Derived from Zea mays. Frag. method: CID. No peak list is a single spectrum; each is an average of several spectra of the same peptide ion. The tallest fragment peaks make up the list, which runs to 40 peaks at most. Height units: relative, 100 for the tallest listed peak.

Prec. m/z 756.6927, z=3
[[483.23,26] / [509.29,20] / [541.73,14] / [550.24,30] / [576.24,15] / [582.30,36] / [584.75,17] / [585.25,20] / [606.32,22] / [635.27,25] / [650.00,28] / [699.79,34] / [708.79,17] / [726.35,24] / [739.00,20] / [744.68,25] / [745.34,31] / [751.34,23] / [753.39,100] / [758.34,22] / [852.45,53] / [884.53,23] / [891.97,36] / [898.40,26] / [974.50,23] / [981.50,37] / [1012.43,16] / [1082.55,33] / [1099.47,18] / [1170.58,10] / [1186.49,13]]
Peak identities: y5 (606.32) | y6 +F (753.39) | y7 +V (852.45) | y8 +E (981.50) | y9 +T (1082.55) | b4 (483.23) | b5 +V (582.30) | b7 +GS (726.35) | b9 +N[Deamidated]G (898.40) | b10 +N (1012.43) | b11 +S (1099.47) | b11++ (550.24) | b12 +S (1186.49) | b14++ +TE (708.79) | b15++ +V (758.34) | b11-NH3++ (541.73) | b12-H2O++ (584.75) | b13-H2O++ (635.27) | b14-H2O++ (699.79) | b12-H2O++ iso1 (585.25)
Candidates, best first:
1) THLMVGSN[Deamidated]GNSSTEVFQSIMK - 0.90
2) THLMVGSNGN[Deamidated]SSTEVFQSIMK - 0.05
Chemical formula: C95H154N26O34S2 | Theoretical neutral mass: 2267.0562 Da | Explained intensity: 70% | Cleavages seen: 11 of 20 | Stretches of unproven order: T1-M4, G6-S7, N8-G9, Q17-K21